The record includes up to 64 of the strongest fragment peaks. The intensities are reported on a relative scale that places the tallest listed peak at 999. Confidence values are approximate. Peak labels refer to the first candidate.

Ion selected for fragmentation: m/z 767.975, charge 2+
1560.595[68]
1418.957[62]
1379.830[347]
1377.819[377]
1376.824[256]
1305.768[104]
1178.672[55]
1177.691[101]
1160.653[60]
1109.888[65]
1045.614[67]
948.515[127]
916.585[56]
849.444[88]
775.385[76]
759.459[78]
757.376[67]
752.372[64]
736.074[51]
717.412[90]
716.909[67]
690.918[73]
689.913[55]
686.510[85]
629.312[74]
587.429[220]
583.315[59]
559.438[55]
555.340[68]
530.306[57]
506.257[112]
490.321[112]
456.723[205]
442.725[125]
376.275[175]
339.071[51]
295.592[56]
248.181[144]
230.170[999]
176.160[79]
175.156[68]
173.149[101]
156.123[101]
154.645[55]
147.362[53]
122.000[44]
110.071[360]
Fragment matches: y1+ +K[TMT6plex] = 376.275 | y2+ +N = 490.321 | y5+ +TEE = 849.444 | y6+ +V = 948.515 | b1+ +[TMT6plex]-K[TMT6plex] = 587.429 | b2+ +V = 686.510 | b4+ +TE = 916.585 | b5+ +E = 1045.614 | a1+ = 559.438 | p-NH3++ = 759.459 | cleaved tag = 230.170
Rank 1: [TMT6plex]-K[TMT6plex]VTEENK[TMT6plex]
Probability correct: 0.95
Modified residues: a TMT 6/10/11-plex tag on the N-terminus, a TMT 6/10/11-plex tag on K1 and a TMT 6/10/11-plex tag on K7; Formula: C59[13C]12H122N13[15N]3O20; Backbone bonds with an ion: 5 of 6; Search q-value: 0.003; Species: Bos taurus; Residues whose order the peaks leave open: T3-E4

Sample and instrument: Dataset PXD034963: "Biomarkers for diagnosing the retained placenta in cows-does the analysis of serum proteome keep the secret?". Sample species: Bos taurus. The sample: material: serum; time: 12-24 h after calving; mixed groups: retained placenta and physiologic puerperium samples plus pooled internal standard. The digest was prepared with trypsin. Mass spectrometer: Q Exactive.